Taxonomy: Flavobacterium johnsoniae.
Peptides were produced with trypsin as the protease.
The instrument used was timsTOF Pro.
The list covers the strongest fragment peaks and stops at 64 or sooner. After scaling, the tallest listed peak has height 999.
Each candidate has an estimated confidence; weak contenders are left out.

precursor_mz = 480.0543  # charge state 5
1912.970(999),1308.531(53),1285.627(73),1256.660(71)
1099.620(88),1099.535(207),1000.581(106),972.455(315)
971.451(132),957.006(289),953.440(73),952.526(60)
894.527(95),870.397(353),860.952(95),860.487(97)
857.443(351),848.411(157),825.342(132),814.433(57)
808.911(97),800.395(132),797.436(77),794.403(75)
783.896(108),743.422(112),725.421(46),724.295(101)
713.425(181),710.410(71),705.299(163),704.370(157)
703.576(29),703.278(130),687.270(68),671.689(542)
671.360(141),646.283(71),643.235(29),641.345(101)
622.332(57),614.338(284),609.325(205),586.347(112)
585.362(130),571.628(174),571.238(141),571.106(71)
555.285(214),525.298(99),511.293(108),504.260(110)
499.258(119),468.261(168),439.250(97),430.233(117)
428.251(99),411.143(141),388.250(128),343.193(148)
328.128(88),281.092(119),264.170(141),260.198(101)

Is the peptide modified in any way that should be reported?
Nope.

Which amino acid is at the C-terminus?
That is lysine (K).

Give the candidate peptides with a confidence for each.
- IGDVVSLKGEIWKTDDENHIK (confident, 99%)

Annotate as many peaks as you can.
260.198 -> y2; 511.293 -> y4; 870.397 -> y7; 971.451 -> y8; 1099.535 -> y9; 1285.627 -> y10; 571.628 -> y14^3+; 609.325 -> y15^3+; 1912.970 -> y16; 957.006 -> y16^2+; 671.360 -> y17^3+; 704.370 -> y18^3+; 713.425 -> b13^2+; 622.332 -> y5-H2O; 953.440 -> y8-H2O; 783.896 -> y13-H2O^2+; 848.411 -> y14-NH3^2+; 428.251 -> LKGE internal

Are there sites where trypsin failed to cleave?
2: after K8 and K13.

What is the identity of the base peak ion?
The signal at m/z 1912.970 is annotated y16: the last 16 residues (SLKGEIWKTDDENHIK), charge 1+.

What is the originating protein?
DUF3221 domain-containing protein (SAMN05444388_11147, A0A1M5TA85), residues 77 to 97.

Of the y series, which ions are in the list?
y2, y4, y7, y8, y9, y10, y14, y15, y16, y17 and y18.